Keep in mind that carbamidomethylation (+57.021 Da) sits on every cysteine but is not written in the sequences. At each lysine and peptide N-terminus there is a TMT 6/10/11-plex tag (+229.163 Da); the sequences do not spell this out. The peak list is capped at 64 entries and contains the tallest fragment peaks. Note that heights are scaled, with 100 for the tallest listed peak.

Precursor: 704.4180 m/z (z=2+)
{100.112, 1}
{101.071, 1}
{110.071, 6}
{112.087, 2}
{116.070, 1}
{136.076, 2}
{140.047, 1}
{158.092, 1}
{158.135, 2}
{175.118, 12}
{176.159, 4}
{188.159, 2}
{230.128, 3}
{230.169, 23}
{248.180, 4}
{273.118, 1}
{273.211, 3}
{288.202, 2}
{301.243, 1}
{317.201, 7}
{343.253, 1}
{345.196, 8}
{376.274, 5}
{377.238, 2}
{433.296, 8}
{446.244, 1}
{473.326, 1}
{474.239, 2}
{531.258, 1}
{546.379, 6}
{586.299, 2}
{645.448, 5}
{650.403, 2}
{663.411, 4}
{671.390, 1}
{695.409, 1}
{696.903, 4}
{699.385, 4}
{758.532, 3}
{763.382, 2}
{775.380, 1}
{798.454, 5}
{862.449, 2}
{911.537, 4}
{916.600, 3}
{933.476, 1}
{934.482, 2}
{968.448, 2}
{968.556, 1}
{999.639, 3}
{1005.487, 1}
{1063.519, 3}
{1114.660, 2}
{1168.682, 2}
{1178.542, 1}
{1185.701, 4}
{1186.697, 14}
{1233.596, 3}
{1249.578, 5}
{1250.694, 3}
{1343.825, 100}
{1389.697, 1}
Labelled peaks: 230.169 cleaved tag; 345.196 b1; 433.296 y2; 317.201 a1; 546.379 y3; 376.274 y1; 645.448 y4; 798.454 b6-CH4SO; 699.385 b5-CH4SO; 911.537 b7-CH4SO; 916.600 y7; 999.639 y8-CH4SO; 758.532 y5; 586.299 b4-CH4SO; 862.449 b6; 763.382 b5; 695.409 p-H2O^2+; 968.556 b8-CH4SO
Top hit: DM(ox)GTIVLGK
Confidence: high, 99%
Next best: none in contention
Modified residues: oxidation on M2
Monoisotopic mass: 1406.8209 Da
Intensity explained: 30%
Backbone bonds with an ion: 7 of 8
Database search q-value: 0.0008
Species: Nematostella vectensis
Residues whose order the peaks leave open: G3-T4

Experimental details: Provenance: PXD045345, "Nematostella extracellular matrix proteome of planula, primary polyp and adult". Source organism: Nematostella vectensis. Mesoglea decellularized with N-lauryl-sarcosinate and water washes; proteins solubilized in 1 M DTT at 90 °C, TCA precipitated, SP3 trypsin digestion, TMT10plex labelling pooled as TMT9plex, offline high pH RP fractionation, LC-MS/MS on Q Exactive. Conditions of this sample: material: decellularized mesoglea (extracellular matrix). Protease for the digest: trypsin. Instrument used: Q Exactive.